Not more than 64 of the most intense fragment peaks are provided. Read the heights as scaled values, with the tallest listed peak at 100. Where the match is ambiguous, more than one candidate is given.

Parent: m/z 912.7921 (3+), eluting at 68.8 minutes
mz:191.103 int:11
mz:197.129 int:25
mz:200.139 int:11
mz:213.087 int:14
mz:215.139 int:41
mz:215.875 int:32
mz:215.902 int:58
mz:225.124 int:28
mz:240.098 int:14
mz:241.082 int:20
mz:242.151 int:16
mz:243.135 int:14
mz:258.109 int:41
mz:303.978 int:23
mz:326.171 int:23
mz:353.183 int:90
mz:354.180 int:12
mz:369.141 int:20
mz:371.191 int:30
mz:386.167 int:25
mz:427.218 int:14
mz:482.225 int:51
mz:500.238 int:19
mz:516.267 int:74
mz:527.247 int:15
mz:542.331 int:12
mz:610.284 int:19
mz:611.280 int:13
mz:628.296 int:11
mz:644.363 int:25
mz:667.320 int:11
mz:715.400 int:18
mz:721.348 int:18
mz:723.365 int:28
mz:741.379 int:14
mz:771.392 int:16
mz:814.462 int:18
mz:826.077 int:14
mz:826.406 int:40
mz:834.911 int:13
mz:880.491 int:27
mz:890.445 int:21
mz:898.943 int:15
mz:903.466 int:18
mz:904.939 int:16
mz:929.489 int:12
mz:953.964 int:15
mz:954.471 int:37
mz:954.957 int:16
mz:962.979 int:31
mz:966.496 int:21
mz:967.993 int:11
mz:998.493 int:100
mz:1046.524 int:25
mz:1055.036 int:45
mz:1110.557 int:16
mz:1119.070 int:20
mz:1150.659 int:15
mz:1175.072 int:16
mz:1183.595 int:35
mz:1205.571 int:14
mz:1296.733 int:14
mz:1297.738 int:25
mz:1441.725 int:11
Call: ELQEQLAQQQVHVEM[+15.9949]DVAKPDLTA
Est. probability: 0.99
Mods: oxidation on M15 | Error: +4.0 ppm | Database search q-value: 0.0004 | From protein: Glial fibrillary acidic protein (GFAP, Q28115) | Order not fixed by the main ion series: E1-L2, Q10-V11, H12-V13, E14-M15, P20-L22, T23-A24
Peak assignments: 191.103 y2 | 516.267 y5 | 644.363 y6 | 715.400 y7 | 814.462 y8 | 929.489 y9 | 1205.571 y11 | 1441.725 y13 | 721.348 y13++ | 834.911 y15++ | 898.943 y16++ | 962.979 y17++ | 998.493 y18++ | 1055.036 y19++ | 1119.070 y20++ | 1183.595 y21++ | 243.135 b2 | 371.191 b3 | 500.238 b4 | 628.296 b5 | 741.379 b6 | 826.406 y15-NH3++ | 890.445 y16-NH3++ | 953.964 y17-H2O++ | 954.471 y17-NH3++ | 966.496 y18-CH4SO++ | 1046.524 y19-NH3++ | 1110.557 y20-NH3++ | 1175.072 y21-NH3++ | 225.124 b2-H2O | 353.183 b3-H2O | 482.225 b4-H2O | 610.284 b5-H2O | 723.365 b6-H2O | 215.139 a2 | 200.139 int(AK) | 213.087 int(PD) | 240.098 int(QE-H2O) | 242.151 int(LQ) | 258.109 int(QE) | 326.171 int(PDL) | 386.167 int(QEQ) | 427.218 int(PDLT)

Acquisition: Species: Bos taurus. Sample details: material: hypothalamic arcuate nucleus. Cleavage enzyme: trypsin. Instrument: Q Exactive HF; fragmentation: HCD.